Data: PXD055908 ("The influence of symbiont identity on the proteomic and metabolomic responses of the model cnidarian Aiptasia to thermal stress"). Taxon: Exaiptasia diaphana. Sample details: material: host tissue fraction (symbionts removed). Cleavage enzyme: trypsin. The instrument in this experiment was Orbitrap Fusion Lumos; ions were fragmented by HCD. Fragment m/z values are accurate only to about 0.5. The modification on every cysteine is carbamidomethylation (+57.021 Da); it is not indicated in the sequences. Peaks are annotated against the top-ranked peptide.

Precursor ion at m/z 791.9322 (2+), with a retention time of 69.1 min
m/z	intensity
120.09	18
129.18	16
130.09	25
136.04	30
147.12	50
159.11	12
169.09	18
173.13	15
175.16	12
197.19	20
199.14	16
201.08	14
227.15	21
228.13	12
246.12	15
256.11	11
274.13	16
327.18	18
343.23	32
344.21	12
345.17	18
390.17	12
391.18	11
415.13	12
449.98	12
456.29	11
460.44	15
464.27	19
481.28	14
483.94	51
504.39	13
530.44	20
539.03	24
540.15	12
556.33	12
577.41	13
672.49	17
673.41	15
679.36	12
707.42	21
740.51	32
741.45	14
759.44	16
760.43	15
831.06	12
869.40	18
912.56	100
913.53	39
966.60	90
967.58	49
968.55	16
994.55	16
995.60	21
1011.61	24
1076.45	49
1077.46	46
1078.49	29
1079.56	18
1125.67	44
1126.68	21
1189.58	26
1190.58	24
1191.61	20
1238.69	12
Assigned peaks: 175.16 y1 +R, 530.44 y4 +ELL, 912.56 y7 +PVW, 1011.61 y8 +V, 1125.67 y9 +N, 1238.69 y10 +I, 173.13 b2 +GD, 274.13 b3 +T, 345.17 b4 +A, 994.55 y8-NH3, 256.11 b3-H2O, 327.18 b4-H2O, 246.12 a3, 159.11 imm W, 913.53 y7+i, 1126.68 y9+i
Sequence: GDTAINVPVWELLR - 0.99
Modifications: none | Elemental formula: C72H115N19O21 | Precursor mass error: -1.0 ppm | Bond coverage: 8 of 13 | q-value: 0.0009 | Observed mass: 1581.850 Da